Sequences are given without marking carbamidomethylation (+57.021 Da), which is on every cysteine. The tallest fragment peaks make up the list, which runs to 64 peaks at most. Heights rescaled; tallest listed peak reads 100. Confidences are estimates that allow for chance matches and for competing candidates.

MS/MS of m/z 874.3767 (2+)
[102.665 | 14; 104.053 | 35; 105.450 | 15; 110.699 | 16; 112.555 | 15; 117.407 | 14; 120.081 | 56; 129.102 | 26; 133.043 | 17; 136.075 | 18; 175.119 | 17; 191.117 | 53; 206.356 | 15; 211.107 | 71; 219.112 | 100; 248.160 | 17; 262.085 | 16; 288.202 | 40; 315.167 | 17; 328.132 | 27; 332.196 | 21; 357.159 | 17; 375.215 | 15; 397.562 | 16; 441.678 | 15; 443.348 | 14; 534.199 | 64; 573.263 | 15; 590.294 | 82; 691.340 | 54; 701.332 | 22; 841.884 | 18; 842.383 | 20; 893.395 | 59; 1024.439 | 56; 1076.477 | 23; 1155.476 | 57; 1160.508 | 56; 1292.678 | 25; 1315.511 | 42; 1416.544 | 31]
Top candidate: AFLTCMMSDTPNMTK 99%
Modifications: only the fixed ones | Chemical formula: C72H118N18O24S4 | Error: -3.5 ppm | Backbone bonds with an ion: 9 of 14 | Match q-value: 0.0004 | Order taken from the database: A1-F2, S8-D9, P11-M13, T14-K15
What each peak is: 248.160 y2, 590.294 y5, 691.340 y6, 893.395 y8, 1024.439 y9, 1155.476 y10, 1315.511 y11, 1416.544 y12, 219.112 b2, 332.196 b3, 129.102 y1-H2O, 573.263 y5-NH3, 191.117 a2, 262.085 TC internal, 104.053 Imm-M, 120.081 Imm-F, 133.043 Imm-C(cam)

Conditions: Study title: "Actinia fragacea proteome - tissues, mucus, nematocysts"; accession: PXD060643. Source species: Actinia fragacea. Peptides were generated by digestion with trypsin. The peptides were measured on Q Exactive HF.